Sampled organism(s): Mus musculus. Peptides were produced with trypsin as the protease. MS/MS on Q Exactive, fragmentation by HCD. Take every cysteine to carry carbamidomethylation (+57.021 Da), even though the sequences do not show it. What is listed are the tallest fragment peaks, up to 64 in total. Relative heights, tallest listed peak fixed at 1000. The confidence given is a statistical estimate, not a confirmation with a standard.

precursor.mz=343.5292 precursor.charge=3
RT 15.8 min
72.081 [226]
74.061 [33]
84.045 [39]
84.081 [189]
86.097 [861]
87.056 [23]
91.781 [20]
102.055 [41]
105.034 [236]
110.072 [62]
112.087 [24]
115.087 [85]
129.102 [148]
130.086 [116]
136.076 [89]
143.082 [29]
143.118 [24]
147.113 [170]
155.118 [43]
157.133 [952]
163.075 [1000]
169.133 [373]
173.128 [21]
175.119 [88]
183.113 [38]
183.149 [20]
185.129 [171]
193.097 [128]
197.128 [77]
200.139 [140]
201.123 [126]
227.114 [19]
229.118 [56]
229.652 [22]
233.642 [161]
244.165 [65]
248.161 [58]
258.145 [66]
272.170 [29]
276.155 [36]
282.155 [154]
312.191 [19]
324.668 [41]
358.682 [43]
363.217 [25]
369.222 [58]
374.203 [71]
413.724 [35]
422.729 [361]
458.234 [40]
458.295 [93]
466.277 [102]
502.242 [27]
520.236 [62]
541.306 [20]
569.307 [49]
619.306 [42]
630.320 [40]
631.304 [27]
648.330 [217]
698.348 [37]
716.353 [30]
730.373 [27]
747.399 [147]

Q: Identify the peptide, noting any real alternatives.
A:
- AIPVSREEK (99%)

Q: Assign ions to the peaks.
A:
147.113: y1
74.061: y1²⁺
276.155: y2
648.330: y5
324.668: y5²⁺
747.399: y6
374.203: y6²⁺
422.729: y7²⁺
282.155: y7³⁺
185.129: b2
129.102: y1-H2O
130.086: y1-NH3
258.145: y2-H2O
630.320: y5-H2O
631.304: y5-NH3
730.373: y6-NH3
413.724: y7-H2O²⁺
157.133: a2
169.133: PV-CO internal
197.128: PV internal
569.307: PVSRE internal
698.348: PVSREE internal
72.081: imm V
84.045: imm E-H2O
84.081: imm K-NH3
86.097: imm L/I
102.055: imm E
112.087: imm R-NH3